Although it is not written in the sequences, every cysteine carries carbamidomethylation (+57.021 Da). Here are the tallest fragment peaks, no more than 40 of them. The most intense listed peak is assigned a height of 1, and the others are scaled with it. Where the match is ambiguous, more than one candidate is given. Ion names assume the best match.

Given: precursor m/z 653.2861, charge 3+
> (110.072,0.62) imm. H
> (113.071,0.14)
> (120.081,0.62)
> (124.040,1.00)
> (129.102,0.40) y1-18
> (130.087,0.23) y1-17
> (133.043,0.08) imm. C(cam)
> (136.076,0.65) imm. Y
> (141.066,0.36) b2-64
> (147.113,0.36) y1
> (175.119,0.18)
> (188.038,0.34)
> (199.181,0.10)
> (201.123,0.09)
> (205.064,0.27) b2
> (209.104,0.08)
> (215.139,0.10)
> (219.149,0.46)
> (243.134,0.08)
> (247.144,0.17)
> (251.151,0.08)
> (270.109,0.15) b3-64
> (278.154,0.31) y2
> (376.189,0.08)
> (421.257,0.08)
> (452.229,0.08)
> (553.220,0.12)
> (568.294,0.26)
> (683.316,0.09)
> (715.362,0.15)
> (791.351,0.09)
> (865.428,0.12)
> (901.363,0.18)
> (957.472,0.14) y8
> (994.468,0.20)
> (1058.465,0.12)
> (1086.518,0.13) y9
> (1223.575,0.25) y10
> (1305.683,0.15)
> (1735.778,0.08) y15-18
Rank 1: GM(ox)EACGIHETTYNSIMK (90%)
Molecular formula: C80H128N22O29S3
Monoisotopic mass: 1956.8380 Da
Mass error: -0.8 ppm
Explained intensity: 44%

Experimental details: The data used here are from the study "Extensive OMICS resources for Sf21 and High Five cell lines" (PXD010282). The study's record names Spodoptera frugiperda and Trichoplusia ni. Sample conditions: strain: Sf21; material: cells; extract: tryptic peptides, high pH reversed-phase prefractionated; method: MaxQuant Andromeda peak list, HCD FTMS. Protein digestion was performed with trypsin. Charge deconvolution was applied to those fragments whose charge was readable.